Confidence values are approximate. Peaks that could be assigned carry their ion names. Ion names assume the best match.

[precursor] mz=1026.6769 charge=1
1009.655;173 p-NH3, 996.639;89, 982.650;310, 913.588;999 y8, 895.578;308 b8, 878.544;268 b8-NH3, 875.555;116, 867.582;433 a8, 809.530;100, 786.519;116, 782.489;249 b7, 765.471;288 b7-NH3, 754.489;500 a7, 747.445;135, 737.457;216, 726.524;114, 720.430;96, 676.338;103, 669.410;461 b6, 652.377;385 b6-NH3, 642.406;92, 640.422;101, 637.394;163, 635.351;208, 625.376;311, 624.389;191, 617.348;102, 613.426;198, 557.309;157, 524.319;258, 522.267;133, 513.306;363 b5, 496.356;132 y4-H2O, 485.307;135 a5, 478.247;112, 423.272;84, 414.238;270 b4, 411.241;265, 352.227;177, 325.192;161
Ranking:
1. IQTAVRLLL | 0.90
2. SGVVAVRLII | 0.05
The evidence is split between these peptides.
Modified residues: none
Theoretical neutral mass: 1025.6597 Da
Bond coverage: 6 of 8
Measured neutral mass: 1025.670 Da
Stretches of unproven order: Q2-A4

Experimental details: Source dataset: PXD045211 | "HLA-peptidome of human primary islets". The sample was sourced from Homo sapiens. Recorded for this sample: material: pancreatic islets; clinical group: non-diabetic donor; treatment: none (untreated); extract: HLA class I-bound peptides (W6/32 immunoprecipitation). Prep note: protease digestion skipped. Acquisition instrument: timsTOF SCP.